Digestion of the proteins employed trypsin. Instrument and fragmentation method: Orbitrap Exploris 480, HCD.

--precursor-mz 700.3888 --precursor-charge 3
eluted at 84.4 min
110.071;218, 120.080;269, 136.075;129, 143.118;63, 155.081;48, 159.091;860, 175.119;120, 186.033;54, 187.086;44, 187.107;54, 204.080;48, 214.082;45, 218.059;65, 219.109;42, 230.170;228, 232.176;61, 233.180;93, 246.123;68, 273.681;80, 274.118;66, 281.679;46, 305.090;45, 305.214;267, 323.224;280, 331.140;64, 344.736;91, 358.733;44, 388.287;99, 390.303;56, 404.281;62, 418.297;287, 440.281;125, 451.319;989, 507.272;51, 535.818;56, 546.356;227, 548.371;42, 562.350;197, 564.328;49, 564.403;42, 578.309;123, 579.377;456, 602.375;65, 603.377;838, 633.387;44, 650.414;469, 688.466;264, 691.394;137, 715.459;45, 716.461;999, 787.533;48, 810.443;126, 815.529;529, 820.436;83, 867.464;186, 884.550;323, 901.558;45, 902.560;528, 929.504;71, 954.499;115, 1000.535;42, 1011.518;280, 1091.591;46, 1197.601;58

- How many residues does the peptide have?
  A total of 14 residues.

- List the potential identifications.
  (+304.21)-LQGIVSWGSGC(+57.02)AQK(+304.21) (0.99)

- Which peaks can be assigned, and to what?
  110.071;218 ?, 120.080;269 ?, 136.075;129 ?, 143.118;63 ?, 155.081;48 ?, 159.091;860 W immonium, 175.119;120 ?, 186.033;54 ?, 187.086;44 ?, 187.107;54 internal-VS, 204.080;48 ?, 214.082;45 ?, 218.059;65 internal-GC(+57.02), 219.109;42 ?, 230.170;228 ?, 232.176;61 ?, 233.180;93 ?, 246.123;68 internal-SW-CO, 273.681;80 ?, 274.118;66 internal-SW, 281.679;46 y2-NH3 2+, 305.090;45 internal-SGC(+57.02), 305.214;267 whole tag, 323.224;280 ?, 331.140;64 internal-SWG, 344.736;91 ?, 358.733;44 ?, 388.287;99 ?, 390.303;56 a1, 404.281;62 ?, 418.297;287 b1, 440.281;125 ?, 451.319;989 y1, 507.272;51 ?, 535.818;56 ?, 546.356;227 b2, 548.371;42 ?, 562.350;197 y2-NH3, 564.328;49 ?, 564.403;42 ?, 578.309;123 ?, 579.377;456 y2, 602.375;65 ?, 603.377;838 b3, 633.387;44 y3-NH3, 650.414;469 y3, 688.466;264 a4, 691.394;137 ?, 715.459;45 ?, 716.461;999 b4, 787.533;48 a5, 810.443;126 y4, 815.529;529 b5, 820.436;83 ?, 867.464;186 y5, 884.550;323 b6-H2O, 901.558;45 ?, 902.560;528 b6, 929.504;71 ?, 954.499;115 y6, 1000.535;42 ?, 1011.518;280 y7, 1091.591;46 ?, 1197.601;58 y8

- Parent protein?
  Serine protease 1 (PRSS1, P00760, Bos taurus), residues 210 to 223.

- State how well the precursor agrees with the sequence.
  A theoretical m/z of 700.3903 puts the error at -2.1 ppm.

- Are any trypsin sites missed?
  Zero.